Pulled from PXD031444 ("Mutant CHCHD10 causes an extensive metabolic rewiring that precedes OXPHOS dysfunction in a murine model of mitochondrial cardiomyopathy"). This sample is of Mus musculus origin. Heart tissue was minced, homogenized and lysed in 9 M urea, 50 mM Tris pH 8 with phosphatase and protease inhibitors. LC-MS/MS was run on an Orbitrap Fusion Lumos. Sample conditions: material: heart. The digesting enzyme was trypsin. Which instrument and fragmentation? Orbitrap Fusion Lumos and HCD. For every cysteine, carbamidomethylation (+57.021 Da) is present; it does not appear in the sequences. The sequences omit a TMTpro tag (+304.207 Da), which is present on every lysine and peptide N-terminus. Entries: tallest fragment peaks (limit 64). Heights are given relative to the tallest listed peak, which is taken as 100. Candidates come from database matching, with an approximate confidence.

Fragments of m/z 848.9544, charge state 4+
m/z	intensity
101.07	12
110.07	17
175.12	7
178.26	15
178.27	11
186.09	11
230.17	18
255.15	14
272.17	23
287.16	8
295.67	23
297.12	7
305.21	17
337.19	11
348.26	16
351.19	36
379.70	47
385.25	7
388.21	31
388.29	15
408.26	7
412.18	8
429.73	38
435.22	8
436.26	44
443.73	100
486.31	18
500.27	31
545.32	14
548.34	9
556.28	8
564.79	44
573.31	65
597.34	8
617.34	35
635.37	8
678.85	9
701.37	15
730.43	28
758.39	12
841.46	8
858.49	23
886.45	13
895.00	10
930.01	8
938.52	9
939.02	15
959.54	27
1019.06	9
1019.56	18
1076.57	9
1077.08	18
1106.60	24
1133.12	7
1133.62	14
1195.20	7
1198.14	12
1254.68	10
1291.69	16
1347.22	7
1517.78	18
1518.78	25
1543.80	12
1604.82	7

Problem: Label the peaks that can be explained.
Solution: 175.12 y1 +R, 272.17 y2 +P, 385.25 y3 +L, 486.31 y4 +T, 617.34 y5 +M, 730.43 y6 +L, 858.49 y7 +Q, 959.54 y8 +T, 1106.60 y9 +F, 1291.69 y11 +GQ, 1517.78 y13 +PE, 1604.82 y14 +S, 1019.06 y15++ +K, 1076.57 y16++ +D, 1133.12 y17++ +I, 436.26 b1 +M, 573.31 b2 +H, 287.16 b2++, 701.37 b3 +Q, 351.19 b3++, 758.39 b4 +G, 379.70 b4++, 886.45 b5 +Q, 443.73 b5++, 500.27 b6++ +L, 564.79 b7++ +E, 678.85 b9++ +ID, 895.00 b10++ +K, 938.52 b11++ +S, 255.15 y2-NH3, 841.46 y7-NH3, 435.22 b5-NH3++, 556.28 b7-NH3++, 930.01 b11-NH3++, 408.26 a1, 545.32 a2, 186.09 internal-QG, 412.18 internal-PEGQ, 548.34 internal-DK, 635.37 internal-DKS, 101.07 immonium Q, 110.07 immonium H, 305.21 whole tag, 939.02 b11++ isotope, 1019.56 y15++ isotope, 1077.08 y16++ isotope, 1133.62 y17++ isotope, 1518.78 y13 isotope

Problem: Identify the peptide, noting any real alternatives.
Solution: {"MHQGQLEIDKSPEGQFTQLMTLPR": "confident"}

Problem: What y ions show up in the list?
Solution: y1, y2, y3, y4, y5, y6, y7, y8, y9, y11, y13, y14, y15, y16 and y17.